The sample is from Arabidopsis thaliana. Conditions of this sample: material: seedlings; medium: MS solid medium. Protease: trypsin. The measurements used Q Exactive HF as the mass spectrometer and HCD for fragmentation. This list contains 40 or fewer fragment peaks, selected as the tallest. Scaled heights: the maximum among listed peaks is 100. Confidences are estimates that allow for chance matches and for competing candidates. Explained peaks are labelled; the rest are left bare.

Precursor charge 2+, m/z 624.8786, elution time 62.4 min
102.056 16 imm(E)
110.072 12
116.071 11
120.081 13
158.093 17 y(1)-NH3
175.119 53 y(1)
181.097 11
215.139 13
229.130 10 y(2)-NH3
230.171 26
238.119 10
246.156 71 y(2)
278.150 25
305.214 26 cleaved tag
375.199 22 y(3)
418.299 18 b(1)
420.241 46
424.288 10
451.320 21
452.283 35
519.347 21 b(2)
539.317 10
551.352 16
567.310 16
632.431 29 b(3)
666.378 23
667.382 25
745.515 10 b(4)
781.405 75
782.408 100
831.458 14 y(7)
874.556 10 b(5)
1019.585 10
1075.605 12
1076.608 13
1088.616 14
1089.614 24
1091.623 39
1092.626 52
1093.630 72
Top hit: [TMTpro]-LTIIEEAR (prob. 99%)
PTMs: a TMTpro tag on the N-terminus; Elemental formula: C49[13C]7H98N12[15N]2O17; Calculated monoisotopic mass: 1247.7410 Da; Mass error: +1.3 ppm; Bond coverage: 7 of 7